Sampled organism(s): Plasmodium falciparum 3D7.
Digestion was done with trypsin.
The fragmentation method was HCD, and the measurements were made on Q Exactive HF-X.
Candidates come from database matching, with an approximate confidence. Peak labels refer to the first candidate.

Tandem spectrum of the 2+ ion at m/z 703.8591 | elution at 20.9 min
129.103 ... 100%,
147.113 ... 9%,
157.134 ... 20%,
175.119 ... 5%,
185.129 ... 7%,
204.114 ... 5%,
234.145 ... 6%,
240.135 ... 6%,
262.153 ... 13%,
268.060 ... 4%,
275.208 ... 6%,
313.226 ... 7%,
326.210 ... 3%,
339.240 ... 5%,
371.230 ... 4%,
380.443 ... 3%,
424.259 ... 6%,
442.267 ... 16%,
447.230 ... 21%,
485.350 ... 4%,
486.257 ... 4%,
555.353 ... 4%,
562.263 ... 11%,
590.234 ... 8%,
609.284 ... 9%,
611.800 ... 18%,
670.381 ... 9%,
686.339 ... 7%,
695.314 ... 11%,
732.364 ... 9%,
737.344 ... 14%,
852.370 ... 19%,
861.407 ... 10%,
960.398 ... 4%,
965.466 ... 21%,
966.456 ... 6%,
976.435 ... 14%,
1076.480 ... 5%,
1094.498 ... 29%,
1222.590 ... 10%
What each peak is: y1+ at 147.113, y2+ at 234.145, y6+ at 609.284, y7+ at 737.344, y8+ at 852.370, y10+ at 1094.498, y11+ at 1222.590, y11++ at 611.800, b2+ at 185.129, b3+ at 313.226, b4+ at 442.267, b5+ at 555.353, b6+ at 670.381, y1-H2O+ at 129.103, y10-H2O+ at 1076.480, b4-H2O+ at 424.259, a2+ at 157.134, internal-LKE at 371.230, internal-KELD at 486.257
Peptide call: ALKELDQSSNSSK
Probability: 99%
Chemical formula: C57H99N17O24
Theoretical neutral mass: 1405.7049 Da
Cleavages seen: 8 of 12
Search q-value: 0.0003
Taxon: Plasmodium falciparum
Residues whose order the peaks leave open: A1-L2, S8-S11